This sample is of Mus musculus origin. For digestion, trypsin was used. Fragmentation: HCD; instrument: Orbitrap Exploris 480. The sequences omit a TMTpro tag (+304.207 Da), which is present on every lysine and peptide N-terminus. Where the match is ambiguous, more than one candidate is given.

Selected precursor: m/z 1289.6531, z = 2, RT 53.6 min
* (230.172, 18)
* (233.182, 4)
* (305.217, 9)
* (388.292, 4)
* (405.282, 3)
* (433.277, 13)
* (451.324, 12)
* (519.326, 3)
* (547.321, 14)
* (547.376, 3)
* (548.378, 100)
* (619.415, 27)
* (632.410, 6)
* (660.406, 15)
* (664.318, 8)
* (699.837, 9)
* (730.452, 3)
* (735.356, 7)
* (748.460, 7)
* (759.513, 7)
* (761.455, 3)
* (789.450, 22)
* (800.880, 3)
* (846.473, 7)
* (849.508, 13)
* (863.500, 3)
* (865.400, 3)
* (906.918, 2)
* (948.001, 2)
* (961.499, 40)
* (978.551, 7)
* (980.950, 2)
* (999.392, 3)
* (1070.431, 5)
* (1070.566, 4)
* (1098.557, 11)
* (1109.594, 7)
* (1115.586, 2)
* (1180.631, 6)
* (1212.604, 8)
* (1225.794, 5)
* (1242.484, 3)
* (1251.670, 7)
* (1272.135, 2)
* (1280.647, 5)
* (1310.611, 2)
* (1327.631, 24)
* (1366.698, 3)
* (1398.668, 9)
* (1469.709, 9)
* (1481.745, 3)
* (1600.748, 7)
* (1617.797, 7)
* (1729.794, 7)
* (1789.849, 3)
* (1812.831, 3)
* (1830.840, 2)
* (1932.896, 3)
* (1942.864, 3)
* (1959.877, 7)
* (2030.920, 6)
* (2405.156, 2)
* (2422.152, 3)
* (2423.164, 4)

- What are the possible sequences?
  QNLEGDHNDAAMETEAPK - near certain

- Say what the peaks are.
  305.217 tag ion
405.282 a1+
433.277 b1+
451.324 y1+
519.326 a2+
547.321 b2+
548.378 y2+
619.415 y3+
632.410 a3+
660.406 b3+
664.318 b9++
699.837 b10++
730.452 y4-H2O+
735.356 b11++
748.460 y4+
761.455 a4+
789.450 b4+
800.880 b12++
846.473 b5+
849.508 y5+
865.400 b13++
906.918 b14-H2O++
961.499 b6+
978.551 y6+
1070.566 a7+
1098.557 b7+
1109.594 y7+
1180.631 y8+
1212.604 b8+
1251.670 y9+
1280.647 prec-H2O++
1310.611 b9-NH3+
1327.631 b9+
1366.698 y10+
1398.668 b10+
1469.709 b11+
1600.748 b12+
1617.797 y12+
1729.794 b13+
1789.849 y14+
1812.831 b14-H2O+
1830.840 b14+
1942.864 b15-NH3+
1959.877 b15+
2030.920 b16+

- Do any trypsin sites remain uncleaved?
  Zero missed sites.